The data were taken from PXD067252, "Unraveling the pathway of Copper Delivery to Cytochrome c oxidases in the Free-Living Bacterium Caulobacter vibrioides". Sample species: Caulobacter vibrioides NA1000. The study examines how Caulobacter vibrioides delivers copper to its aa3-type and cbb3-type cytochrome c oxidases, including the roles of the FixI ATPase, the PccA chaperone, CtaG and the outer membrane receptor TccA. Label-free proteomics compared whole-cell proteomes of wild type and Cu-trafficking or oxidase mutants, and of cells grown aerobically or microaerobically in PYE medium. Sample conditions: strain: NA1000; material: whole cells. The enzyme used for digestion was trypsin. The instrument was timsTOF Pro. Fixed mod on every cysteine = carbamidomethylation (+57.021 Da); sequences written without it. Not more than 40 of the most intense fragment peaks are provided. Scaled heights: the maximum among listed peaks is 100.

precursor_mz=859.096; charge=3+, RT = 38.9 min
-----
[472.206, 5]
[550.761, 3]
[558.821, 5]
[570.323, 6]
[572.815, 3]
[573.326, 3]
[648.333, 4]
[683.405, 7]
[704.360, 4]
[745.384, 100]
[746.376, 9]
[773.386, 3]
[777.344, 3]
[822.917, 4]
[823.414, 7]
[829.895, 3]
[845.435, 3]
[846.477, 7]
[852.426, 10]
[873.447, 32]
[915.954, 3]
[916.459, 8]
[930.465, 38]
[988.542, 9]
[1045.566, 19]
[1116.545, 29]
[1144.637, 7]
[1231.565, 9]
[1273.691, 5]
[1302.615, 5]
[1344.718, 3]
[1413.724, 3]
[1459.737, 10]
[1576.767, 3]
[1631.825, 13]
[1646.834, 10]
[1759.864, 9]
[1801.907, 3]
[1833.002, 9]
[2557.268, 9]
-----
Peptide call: KAEQLLYAAGVEADWGGAPSADSIR - very strong
Modifications: none
Formula: C113H175N31O38
Cleavages seen: 15 of 24
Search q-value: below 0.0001
From protein: DEAD-box RNA helicase-like protein (CCNA_01546, A0A0H3C896)
Ion assignments: 648.333 y6; 745.384 y7; 873.447 y9; 930.465 y10; 1116.545 y11; 1231.565 y12; 1302.615 y13; 829.895 y17²⁺; 570.323 b5; 683.405 b6; 846.477 b7; 988.542 b9; 1045.566 b10; 1144.637 b11; 572.815 b11²⁺; 1273.691 b12; 1344.718 b13; 1459.737 b14; 823.414 b15²⁺; 1759.864 b17; 915.954 b18²⁺